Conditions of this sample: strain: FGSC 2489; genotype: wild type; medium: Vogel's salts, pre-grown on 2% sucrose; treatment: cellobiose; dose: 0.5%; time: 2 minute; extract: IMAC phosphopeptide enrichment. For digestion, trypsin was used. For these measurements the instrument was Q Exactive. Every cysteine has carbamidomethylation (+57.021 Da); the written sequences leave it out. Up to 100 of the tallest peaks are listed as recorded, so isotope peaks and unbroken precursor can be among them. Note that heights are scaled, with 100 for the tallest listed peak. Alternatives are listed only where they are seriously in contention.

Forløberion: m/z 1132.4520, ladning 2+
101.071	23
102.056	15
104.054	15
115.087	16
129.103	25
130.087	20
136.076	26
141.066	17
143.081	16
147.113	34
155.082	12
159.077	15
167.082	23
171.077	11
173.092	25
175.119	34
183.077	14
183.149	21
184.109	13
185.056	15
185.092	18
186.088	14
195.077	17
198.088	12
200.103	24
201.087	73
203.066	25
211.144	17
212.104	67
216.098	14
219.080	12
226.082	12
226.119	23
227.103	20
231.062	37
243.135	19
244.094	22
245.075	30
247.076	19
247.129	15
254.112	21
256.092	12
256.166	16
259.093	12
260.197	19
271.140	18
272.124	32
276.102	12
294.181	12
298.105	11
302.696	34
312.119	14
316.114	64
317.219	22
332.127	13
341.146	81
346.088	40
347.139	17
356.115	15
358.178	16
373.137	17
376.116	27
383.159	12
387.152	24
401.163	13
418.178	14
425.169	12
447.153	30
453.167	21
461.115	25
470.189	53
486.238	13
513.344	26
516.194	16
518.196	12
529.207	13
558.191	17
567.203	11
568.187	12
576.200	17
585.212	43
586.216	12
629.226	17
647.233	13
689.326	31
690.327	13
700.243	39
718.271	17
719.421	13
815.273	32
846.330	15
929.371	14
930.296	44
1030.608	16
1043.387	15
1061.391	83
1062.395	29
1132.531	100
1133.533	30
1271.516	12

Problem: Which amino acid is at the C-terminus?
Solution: Residue: leucine or isoleucine (L/I).

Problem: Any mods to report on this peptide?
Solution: The answer is yes: oxidation on M9.

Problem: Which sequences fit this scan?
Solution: AEMDEAAQM[Oxidation]PLPNEEDDDDL, 99%

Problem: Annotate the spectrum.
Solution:
1061.391: y9
201.087: b2
447.153: b4
1062.395: y9 M+1
173.092: a2
101.071: Imm-Q
718.271: b7
576.200: b5
558.191: b5-H2O
629.226: b6-H2O
102.056: Imm-E
846.330: b8
1043.387: y9-H2O
247.129: y2
104.054: Imm-M
929.371: b9-CH4SO
183.077: b2-H2O
332.127: b3
647.233: b6
1271.516: y11